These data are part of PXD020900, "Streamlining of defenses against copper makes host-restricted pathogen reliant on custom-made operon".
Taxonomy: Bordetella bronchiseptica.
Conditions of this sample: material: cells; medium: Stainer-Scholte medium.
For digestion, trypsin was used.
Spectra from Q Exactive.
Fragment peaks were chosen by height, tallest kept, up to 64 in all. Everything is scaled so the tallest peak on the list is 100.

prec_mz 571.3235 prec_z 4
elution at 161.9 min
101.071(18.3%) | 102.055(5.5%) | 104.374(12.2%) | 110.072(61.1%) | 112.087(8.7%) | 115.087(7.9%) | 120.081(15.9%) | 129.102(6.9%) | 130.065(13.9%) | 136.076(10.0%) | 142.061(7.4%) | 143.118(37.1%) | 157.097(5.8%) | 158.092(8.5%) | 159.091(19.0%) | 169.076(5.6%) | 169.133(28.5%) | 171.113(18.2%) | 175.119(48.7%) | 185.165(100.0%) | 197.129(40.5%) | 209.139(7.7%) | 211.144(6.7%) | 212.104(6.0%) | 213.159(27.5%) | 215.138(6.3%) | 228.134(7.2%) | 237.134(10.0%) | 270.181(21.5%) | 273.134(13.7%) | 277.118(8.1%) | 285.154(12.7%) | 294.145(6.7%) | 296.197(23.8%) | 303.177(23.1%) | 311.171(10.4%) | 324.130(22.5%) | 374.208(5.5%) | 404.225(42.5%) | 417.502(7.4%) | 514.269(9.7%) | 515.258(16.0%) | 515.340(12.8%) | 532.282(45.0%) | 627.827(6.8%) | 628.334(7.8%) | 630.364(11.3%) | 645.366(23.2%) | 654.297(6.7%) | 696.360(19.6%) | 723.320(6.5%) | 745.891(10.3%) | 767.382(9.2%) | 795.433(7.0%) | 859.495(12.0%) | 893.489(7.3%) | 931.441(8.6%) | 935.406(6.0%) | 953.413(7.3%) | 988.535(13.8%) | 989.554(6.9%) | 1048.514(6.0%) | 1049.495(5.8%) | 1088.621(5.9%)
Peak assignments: {"y1 +R": 175.12, "y4 +ALR": 515.34, "y5 +D": 630.36, "y12++": 627.83, "y13++ +H": 696.36, "y14++ +V": 745.89, "y15++ +V": 795.43, "y17++ +PV": 893.49, "b2 +LV": 213.16, "b3 +G": 270.18, "y1-NH3": 158.09, "a2": 185.17, "internal-GGP": 212.10, "internal-GLN": 285.15, "internal-PVV": 296.20, "internal-NPV": 311.17, "Q immonium": 101.07, "H immonium": 110.07, "R-NH3 immonium": 112.09, "y12++ isotope": 628.33}
Ranking:
1. LVGLNPVVVHGGGPQIDDALRR, strong
Molecular formula: C100H168N32O29
Calculated mass: 2281.2655 Da
Precursor mass error: -0.3 ppm
Intensity explained: 42%
Source protein: Acetylglutamate kinase (argB, Q7WEW1)
Organism: Bordetella bronchiseptica
Measured neutral mass: 2281.265 Da
Looks chimeric with: NWDAHVETLLQTGAR, charge 3, m/z 570.96; its peaks: y3 303.18, y4 404.23, y5 532.28, y6 645.37, b6 723.32, y8 859.50, b8 953.41, y9 988.54